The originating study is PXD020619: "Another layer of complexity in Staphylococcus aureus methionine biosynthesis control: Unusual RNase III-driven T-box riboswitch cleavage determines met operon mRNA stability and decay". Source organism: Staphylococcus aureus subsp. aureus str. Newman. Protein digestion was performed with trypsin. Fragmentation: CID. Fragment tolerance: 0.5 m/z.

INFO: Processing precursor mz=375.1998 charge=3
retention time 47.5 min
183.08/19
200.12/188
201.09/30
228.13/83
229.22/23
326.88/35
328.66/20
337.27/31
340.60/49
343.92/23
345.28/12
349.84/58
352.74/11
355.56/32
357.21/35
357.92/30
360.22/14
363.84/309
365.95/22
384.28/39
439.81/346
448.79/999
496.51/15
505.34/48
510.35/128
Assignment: NIEN[Deamidated]GVAHIR
Certainty: very likely, 95%
Next best: none in contention
Monoisotopic mass: 1122.5782 Da
Matched intensity: 68%
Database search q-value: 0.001
Protein: Small ribosomal subunit protein uS11 (rpsK, A6QJ67)
Protein positions: 15-24
Precursor neutral mass: 1122.578 Da
Order not fixed by the main ion series: G5-R10
Peaks accounted for: 448.79 is y8^2, 439.81 is y8-H2O^2, 200.12 is a2, 228.13 is b2, 505.34 is y9^2, 384.28 is y7^2, 326.88 is y6^2, 357.21 is b3